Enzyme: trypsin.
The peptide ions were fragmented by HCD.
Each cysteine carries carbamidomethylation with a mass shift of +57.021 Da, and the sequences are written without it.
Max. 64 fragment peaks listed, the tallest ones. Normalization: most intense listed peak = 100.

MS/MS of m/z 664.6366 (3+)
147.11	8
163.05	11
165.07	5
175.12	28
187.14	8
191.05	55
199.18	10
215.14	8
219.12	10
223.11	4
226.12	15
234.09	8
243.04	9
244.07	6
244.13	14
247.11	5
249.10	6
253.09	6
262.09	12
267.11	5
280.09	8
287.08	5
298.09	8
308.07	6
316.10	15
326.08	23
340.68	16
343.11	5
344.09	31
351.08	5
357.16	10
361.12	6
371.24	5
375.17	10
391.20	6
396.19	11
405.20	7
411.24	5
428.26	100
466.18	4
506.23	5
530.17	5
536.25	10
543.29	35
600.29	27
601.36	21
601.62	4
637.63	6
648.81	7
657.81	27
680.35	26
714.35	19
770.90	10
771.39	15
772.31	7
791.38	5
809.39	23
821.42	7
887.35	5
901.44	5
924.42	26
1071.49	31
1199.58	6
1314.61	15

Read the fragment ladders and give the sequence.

The precursor m/z of 664.6366 at charge 3+ translates to a neutral mass of 1990.888 Da.

y series, read from the C-terminus, beginning at water plus a proton (19.018):
y1 175.12: +156.10 = R
y3 371.24: +196.12 = a gap consistent with P + V
y4 428.26: +57.02 = G
y5 543.29: +115.03 = D
y6 680.35: +137.06 = H
y7 809.39: +129.04 = E
y8 924.42: +115.03 = D
y9 1071.49: +147.07 = F
y10 1199.58: +128.09 = K
y11 1314.61: +115.03 = D
Spacing between the final y ion and MH+: 677.29 = a gap, left open

b series read N-terminus first; origin at a proton (1.007):
b1 191.05: +190.04 = M(+15.99) with the terminal +43.01
b2 351.08: +160.03 = C(+57.02)

Across the two ladders, b 351.08 to the complement of y 1314.61: 327.21 = a gap, left open

What the steps support is [+43.0058]-M[+15.9949]C[gap 327.21]DKFDEHDG[gap 196.12]R; they leave the rest open.

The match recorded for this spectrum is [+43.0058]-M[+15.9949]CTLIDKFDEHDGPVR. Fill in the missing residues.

Gap 327.21 -> TLI (327.216)
Gap 196.12 -> PV (196.121)
Its calculated mass is 1990.888 Da, and the precursor gives 1990.888.

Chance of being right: 99%
Marked peaks: {"a1+": 163.05, "y1+": 175.12, "TL-CO internal": 187.14, "b1+": 191.05, "TL internal": 215.14, "CT-CO internal": 234.09, "CT-H2O internal": 244.07, "DK internal": 244.13, "EH-H2O internal": 249.10, "HD internal": 253.09, "CT internal": 262.09, "EH internal": 267.11, "b2-CH4SO+": 287.08, "y6++": 340.68, "b2+": 351.08, "CTL-H2O internal": 357.16, "y3+": 371.24, "CTL internal": 375.17, "DKF internal": 391.20, "y7-H2O++": 396.19, "y7++": 405.20, "y4-NH3+": 411.24, "y4+": 428.26, "DKFD internal": 506.23, "y9++": 536.25, "y5+": 543.29, "y10++": 600.29, "y11-H2O++": 648.81, "y11++": 657.81, "y6+": 680.35, "y12++": 714.35, "y13++": 770.90, "y7-H2O+": 791.38, "y7+": 809.39, "y14++": 821.42, "y15++": 901.44, "y8+": 924.42, "y9+": 1071.49, "y10+": 1199.58, "y11+": 1314.61}